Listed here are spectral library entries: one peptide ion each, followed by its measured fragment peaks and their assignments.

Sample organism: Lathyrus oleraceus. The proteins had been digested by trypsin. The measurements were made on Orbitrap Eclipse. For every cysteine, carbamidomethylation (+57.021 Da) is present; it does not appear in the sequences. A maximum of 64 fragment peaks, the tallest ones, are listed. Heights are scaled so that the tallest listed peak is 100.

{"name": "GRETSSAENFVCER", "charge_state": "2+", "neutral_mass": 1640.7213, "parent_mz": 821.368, "peak_list": {"120.081": [8, "immonium F"], "129.102": 11, "136.075": 6, "175.119": [29, "y1"], "197.103": [15, "b2-NH3"], "202.082": 9, "226.118": 8, "229.094": 7, "241.119": 10, "244.129": 9, "261.155": 14, "272.124": 9, "312.167": 12, "360.222": 7, "368.120": 8, "387.224": 100, "411.235": 18, "413.142": 9, "430.168": 14, "447.165": [15, "y3-NH3"], "464.190": [9, "y3"], "512.213": 6, "529.236": 15, "550.286": 24, "563.262": [7, "y4"], "567.324": 12, "583.249": 11, "668.373": 11, "669.378": 12, "706.382": 9, "710.328": [8, "y5"], "739.405": 12, "775.862": 21, "799.356": 23, "803.376": 14, "803.851": 18, "804.366": 13, "812.364": [37, "p-H2O^2"], "818.362": [22, "b8"], "824.370": [21, "y6"], "840.458": 22, "911.491": 15, "912.493": 16, "932.403": [13, "b9"], "953.409": [16, "y7"], "1024.445": [16, "y8"], "1025.536": 7, "1026.537": 15, "1051.475": [9, "a10"], "1079.471": [15, "b10"], "1095.555": 14, "1096.540": 8, "1111.478": [16, "y9"], "1112.563": 39, "1113.566": 70, "1150.549": [12, "a11"], "1178.533": [22, "b11"], "1183.496": 12, "1198.510": [18, "y10"], "1212.647": 8, "1282.560": 12, "1299.560": [14, "y11"], "1428.590": [15, "y12"], "1467.609": [9, "b13"]}}
Certainty: 99%

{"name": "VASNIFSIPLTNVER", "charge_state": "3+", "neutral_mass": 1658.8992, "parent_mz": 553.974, "peak_list": {"120.080": [16, "immonium F"], "143.118": [3, "a2"], "148.906": 2, "171.112": [3, "b2"], "175.119": [6, "y1"], "183.149": [14, "internal IP-CO"], "200.139": [2, "internal NI-CO"], "202.082": [4, "internal SN"], "211.144": [5, "internal IP"], "217.097": 2, "219.149": 7, "228.134": [2, "internal NI"], "247.144": 2, "273.120": [2, "internal ASN"], "282.181": 2, "304.161": [2, "y2"], "312.192": [2, "internal PLT"], "315.166": [4, "internal SNI"], "330.181": 3, "351.186": 3, "353.218": 2, "354.176": [2, "b4-H2O"], "358.208": 2, "372.188": [4, "b4"], "386.204": [5, "y3-NH3"], "403.230": [3, "y3"], "405.727": [9, "y7-H2O^2"], "414.733": [27, "y7^2"], "423.199": 2, "426.234": [2, "internal PLTN"], "440.250": 4, "441.210": 2, "444.225": 2, "457.276": [4, "a5"], "468.246": [3, "b5-NH3"], "485.272": [9, "b5"], "500.252": [2, "y4-NH3"], "517.273": [8, "y4"], "531.257": 2, "536.282": 2, "565.286": 2, "601.297": [1, "y5-NH3"], "602.296": 1, "615.315": [2, "b6-NH3"], "618.322": [44, "y5"], "632.339": [2, "b6"], "667.379": 3, "684.336": 4, "701.363": [7, "b7-H2O"], "702.352": [2, "b7-NH3"], "712.355": 2, "713.377": 3, "719.375": [3, "b7"], "731.405": [24, "y6"], "810.450": [5, "y7-H2O"], "811.436": [4, "y7-NH3"], "814.447": [2, "b8-H2O"], "828.458": [100, "y7"], "832.459": [2, "b8"], "859.426": 6, "860.426": 14, "941.540": [2, "y8"], "1028.574": [6, "y9"], "1175.650": [4, "y10"]}}
Certainty: 99%

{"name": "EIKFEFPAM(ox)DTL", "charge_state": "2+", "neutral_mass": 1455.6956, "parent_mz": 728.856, "peak_list": {"120.081": [40, "immonium F"], "129.102": 87, "136.076": 18, "169.097": [11, "internal PA"], "175.119": 14, "187.144": 11, "189.087": [26, "internal DT-CO"], "197.129": 19, "215.139": [70, "a2"], "217.082": [34, "internal DT"], "233.150": [30, "y2"], "243.135": [12, "b2"], "263.070": [33, "internal M(ox)D"], "277.119": [15, "internal FE"], "284.124": 11, "316.133": [38, "internal PAM(ox)"], "330.167": [16, "y3-H2O"], "346.108": [10, "internal M(ox)DT-H2O"], "364.118": [19, "internal M(ox)DT"], "367.162": 15, "405.214": [10, "internal KFE"], "424.189": [13, "internal FEF"], "431.161": [58, "internal PAM(ox)D"], "458.313": 12, "482.276": 14, "495.216": [12, "y4"], "500.288": [37, "b4-H2O"], "514.199": 17, "518.298": [29, "b4"], "532.210": [28, "internal PAM(ox)DT"], "552.283": [46, "internal KFEF"], "578.228": 14, "599.305": [44, "y6-CH4SO"], "611.317": 11, "622.304": 12, "629.331": [30, "b5-H2O"], "645.293": [32, "y6-H2O"], "647.345": [46, "b5"], "658.418": 29, "663.304": [100, "y6"], "693.362": 11, "704.374": 14, "720.376": 15, "741.404": 12, "745.895": 10, "746.376": [22, "y7-CH4SO"], "748.406": 21, "755.411": 10, "758.401": 15, "776.400": [70, "b6-H2O"], "779.954": 15, "780.456": 21, "794.410": [63, "b6"], "810.375": [33, "y7"], "867.404": 12, "886.532": 10, "932.481": 12, "944.490": [30, "b8-H2O"], "962.499": [31, "b8"], "982.427": 10, "1045.543": [20, "b9-CH4SO"], "1046.563": 11, "1214.574": [16, "y10"], "1224.560": [12, "b10"]}}
Certainty: 99%

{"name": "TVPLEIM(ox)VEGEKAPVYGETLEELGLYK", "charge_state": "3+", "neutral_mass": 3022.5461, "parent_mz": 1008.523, "peak_list": {"120.081": 10, "129.102": [17, "y1-H2O"], "136.075": [10, "immonium Y"], "147.113": [11, "y1"], "169.133": [13, "internal VP-CO"], "173.128": [93, "a2"], "183.149": [39, "internal PL-CO"], "197.128": [11, "internal VP"], "201.123": [17, "b2"], "211.144": [23, "internal PL"], "310.176": [18, "y2"], "340.187": [53, "internal PLE"], "360.193": [8, "internal IM(ox)V"], "453.272": [19, "internal PLEI"], "480.283": [21, "y4"], "546.254": [8, "internal PVYGE"], "593.363": [12, "y5"], "600.307": [14, "internal PLEIM(ox)"], "607.311": 26, "655.835": 10, "691.377": 9, "699.373": [17, "internal PLEIM(ox)V"], "705.370": 14, "722.411": [13, "y6"], "805.922": [27, "y14^2"], "828.421": 17, "841.441": [10, "y15^2"], "851.457": [31, "y7"], "879.936": 11, "936.153": 16, "941.818": [49, "y25^3"], "942.154": [100, "y25^3+i"], "964.534": [21, "y8"], "998.509": [8, "y18^2"], "999.032": 11, "1003.486": 8, "1014.486": 22, "1063.041": [19, "y19^2"], "1065.586": [28, "y9"], "1112.571": [16, "y20^2"], "1116.559": 9, "1131.582": 8, "1142.577": [12, "b21-H2O^2"], "1149.604": 14, "1154.590": 13, "1164.634": 9, "1186.091": [22, "y21^2"], "1194.627": [13, "y10"], "1195.614": 12, "1213.618": 27, "1242.631": [23, "y22^2"], "1251.648": [53, "y11"], "1275.657": 12, "1307.152": [19, "y23^2"], "1364.206": 10, "1380.235": 20, "1380.730": 40, "1412.230": [34, "y25^2"], "1412.728": [82, "y25^2+i"], "1414.713": [56, "y12"], "1482.740": 9, "1513.775": [9, "y13"], "1610.831": [47, "y14"], "1681.877": [12, "y15"]}}
Certainty: 99%

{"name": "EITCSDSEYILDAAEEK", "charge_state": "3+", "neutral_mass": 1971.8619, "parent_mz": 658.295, "peak_list": {"119.049": 3, "129.102": [5, "y1-H2O"], "130.086": [3, "y1-NH3"], "136.075": [64, "immonium Y"], "147.113": [5, "y1"], "187.072": [3, "internal DA"], "197.129": 6, "199.071": [3, "internal SE-H2O"], "199.181": 5, "201.087": [4, "internal AE"], "201.123": [3, "internal LD-CO"], "215.139": [17, "a2"], "217.082": [3, "internal SE"], "229.118": [6, "internal LD"], "240.134": 4, "243.134": [3, "b2"], "249.160": 10, "258.109": [6, "internal DAA"], "258.145": [11, "y2-H2O"], "262.086": [8, "internal TC"], "276.156": [16, "y2"], "300.156": [5, "internal LDA"], "326.171": [7, "b3-H2O"], "342.203": [3, "internal ILD"], "343.199": 3, "363.098": [7, "internal CSD"], "371.193": [4, "internal LDAA"], "380.146": [3, "internal SEY"], "387.147": 3, "387.189": [10, "y3-H2O"], "405.199": [10, "y3"], "446.135": 3, "464.145": [13, "internal TCSD"], "468.192": 3, "476.236": [16, "y4"], "482.225": 4, "486.203": [6, "b4-H2O"], "500.236": 6, "516.194": 3, "533.167": 4, "547.273": [37, "y5"], "551.178": 3, "561.161": 3, "579.172": 3, "629.279": 3, "662.301": [75, "y6"], "680.220": 6, "688.262": [7, "b6-H2O"], "706.272": [5, "b6"], "775.384": [100, "y7"], "791.252": 3, "793.305": [6, "b7"], "809.264": 4, "825.277": 3, "843.282": 5, "886.324": 7, "888.467": [31, "y8"], "904.335": [16, "b8-H2O"], "922.346": [20, "b8"], "972.326": 3, "1051.529": [11, "y9"], "1067.397": [9, "b9-H2O"], "1085.409": [17, "b9"], "1198.491": [3, "b10"]}}
Certainty: 99%

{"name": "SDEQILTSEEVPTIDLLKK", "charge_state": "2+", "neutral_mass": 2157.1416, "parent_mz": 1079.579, "peak_list": {"129.102": [13, "y1-H2O"], "175.119": 10, "203.066": [10, "b2"], "215.139": [10, "internal LT"], "240.098": [11, "internal EQ-H2O"], "258.109": [19, "internal EQ"], "275.209": [8, "y2"], "332.110": [17, "b3"], "349.136": 10, "373.137": [9, "internal DEQ"], "427.218": [13, "internal EVPT"], "442.158": [12, "b4-H2O"], "460.169": [63, "b4"], "501.379": [12, "y4"], "528.230": 15, "540.306": [7, "internal PTIDL"], "545.259": [14, "a5"], "555.247": [8, "b5-H2O"], "556.223": [9, "b5-NH3"], "573.253": [48, "b5"], "616.406": [17, "y5"], "653.392": [9, "internal PTIDLL"], "659.332": 7, "668.322": [8, "b6-H2O"], "674.300": 9, "686.335": [17, "b6"], "720.301": 9, "759.380": 13, "781.481": 7, "787.386": [10, "b7"], "849.995": [8, "y15^2"], "927.591": [100, "y8"], "934.518": 10, "966.509": 7, "999.024": 12, "1026.656": [20, "y9"], "1031.038": 12, "1048.566": 15, "1061.533": 10, "1113.079": 21, "1132.495": [8, "b10"], "1136.076": 10, "1145.082": 11, "1155.700": [21, "y10"], "1170.597": 48, "1202.593": 30, "1210.675": 7, "1227.142": 22, "1259.139": 23, "1284.744": [24, "y11"], "1291.175": 9, "1323.168": 9, "1341.693": 17, "1371.774": [63, "y12"], "1373.670": 11, "1410.669": 9, "1431.215": 7, "1431.669": 8, "1454.800": [11, "y13-H2O"], "1472.816": [80, "y13"], "1474.704": 7, "1567.865": 7, "1585.906": [57, "y14"], "1698.972": [8, "y15"]}}
Certainty: 99%